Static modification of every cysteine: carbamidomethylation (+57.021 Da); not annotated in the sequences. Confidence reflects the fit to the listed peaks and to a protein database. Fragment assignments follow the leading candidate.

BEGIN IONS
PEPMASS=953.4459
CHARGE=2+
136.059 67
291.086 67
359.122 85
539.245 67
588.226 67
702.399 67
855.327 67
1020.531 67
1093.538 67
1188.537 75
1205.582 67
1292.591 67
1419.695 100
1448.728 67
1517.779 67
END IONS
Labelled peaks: 1205.582: y9; 1419.695: y11; 359.122: b4; 588.226: b6; 1188.537: y9-NH3
First choice: DDAGQTLTTDWVQWNR [highly likely]
Elemental formula: C82H120N24O29; Calculated mass: 1904.8653 Da; Bond coverage: 4 of 15; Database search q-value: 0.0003; From protein: Outer membrane protein assembly factor BamC (bamC, P0A903); Protein positions: 135-150; Organism: Escherichia coli

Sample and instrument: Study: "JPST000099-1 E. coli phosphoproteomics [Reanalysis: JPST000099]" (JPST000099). Organism(s): Escherichia coli. Sample details: extract: phosphopeptide enrichment. Protease used: trypsin. Spectra from TripleTOF 5600.